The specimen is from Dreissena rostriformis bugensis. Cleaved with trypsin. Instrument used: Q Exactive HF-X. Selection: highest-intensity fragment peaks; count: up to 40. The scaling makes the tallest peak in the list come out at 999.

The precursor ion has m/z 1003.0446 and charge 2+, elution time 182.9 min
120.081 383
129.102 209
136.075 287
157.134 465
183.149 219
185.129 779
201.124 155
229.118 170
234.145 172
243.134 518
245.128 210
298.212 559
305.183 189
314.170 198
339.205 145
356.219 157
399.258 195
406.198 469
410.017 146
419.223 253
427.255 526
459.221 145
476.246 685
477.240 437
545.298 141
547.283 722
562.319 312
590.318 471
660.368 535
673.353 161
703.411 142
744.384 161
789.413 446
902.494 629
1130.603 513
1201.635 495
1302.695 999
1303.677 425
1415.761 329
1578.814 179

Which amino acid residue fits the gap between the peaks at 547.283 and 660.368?
Observed difference: 113.085. Matching residue: leucine or isoleucine (L/I). Residue mass: 113.084.

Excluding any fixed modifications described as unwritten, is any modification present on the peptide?
The answer is no.

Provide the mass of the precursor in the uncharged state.
Multiplying (m/z − 1.00728) by 2 gives a neutral mass of 2004.075 Da.

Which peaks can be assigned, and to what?
234.145 (y2 +SK); 305.183 (y3 +A); 419.223 (y4 +N); 476.246 (y5 +G); 547.283 (y6 +A); 660.368 (y7 +L); 789.413 (y8 +E); 902.494 (y9 +L); 1130.603 (y11 +EV); 1201.635 (y12 +A); 1302.695 (y13 +T); 1415.761 (y14 +L); 185.129 (b2 +AI); 298.212 (b3 +L); 427.255 (b4 +E); 590.318 (b5 +Y); 703.411 (b6 +L); 129.102 (y1-18); 459.221 (y5-17); 157.134 (a2); 399.258 (a4); 562.319 (a5); 201.124 (internal EV-28); 229.118 (internal EV); 243.134 (internal LE); 314.170 (internal ELA); 356.219 (internal ILE); 406.198 (internal LEY); 136.075 (imm Y)

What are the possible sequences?
AILEYLTAEVLELAGNASK
Confidence: 99%

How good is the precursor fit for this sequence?
The calculated m/z comes out at 1003.0462, for an error of -1.6 ppm.

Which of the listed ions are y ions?
y2, y3, y4, y5, y6, y7, y8, y9, y11, y12, y13 and y14.

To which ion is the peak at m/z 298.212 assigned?
The peak at m/z 298.212 comes from b3, that is, the first 3 residues (AIL), charge 1+.

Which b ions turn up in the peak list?
b2, b3, b4, b5 and b6.